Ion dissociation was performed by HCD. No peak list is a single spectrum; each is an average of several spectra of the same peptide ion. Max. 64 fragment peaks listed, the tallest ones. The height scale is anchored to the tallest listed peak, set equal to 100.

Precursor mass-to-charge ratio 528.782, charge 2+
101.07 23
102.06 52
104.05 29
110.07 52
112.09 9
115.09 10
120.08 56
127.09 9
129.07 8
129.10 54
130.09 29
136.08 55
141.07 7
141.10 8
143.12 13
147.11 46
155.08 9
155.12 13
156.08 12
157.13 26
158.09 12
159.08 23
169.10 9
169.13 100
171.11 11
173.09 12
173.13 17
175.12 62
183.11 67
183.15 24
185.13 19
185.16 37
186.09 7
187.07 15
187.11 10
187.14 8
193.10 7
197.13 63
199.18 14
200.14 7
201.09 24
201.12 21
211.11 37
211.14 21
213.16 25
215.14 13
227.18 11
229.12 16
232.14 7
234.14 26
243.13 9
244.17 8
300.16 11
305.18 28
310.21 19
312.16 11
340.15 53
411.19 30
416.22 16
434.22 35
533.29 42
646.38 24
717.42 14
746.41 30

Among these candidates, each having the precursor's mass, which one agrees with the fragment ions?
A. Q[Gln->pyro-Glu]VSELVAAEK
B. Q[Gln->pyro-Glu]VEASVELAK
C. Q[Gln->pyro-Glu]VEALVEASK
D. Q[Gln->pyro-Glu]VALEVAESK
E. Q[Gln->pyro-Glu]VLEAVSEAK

Best fit: C
Matching the b and y ions to the spectrum gives 2 for A, 6 for B, 10 for C, 5 for D and 4 for E.

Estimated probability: 99%
Ions assigned: 102.06 imm(E), 129.10 y1-H2O, 130.09 y1-NH3, 147.11 y1, 183.11 a2, 193.10 b2-H2O, 211.11 b2, 234.14 y2, 300.16 internal VEA, 305.18 y3, 312.16 a3, 340.15 b3, 411.19 b4, 416.22 y4-H2O, 434.22 y4, 533.29 y5, 646.38 y6, 717.42 y7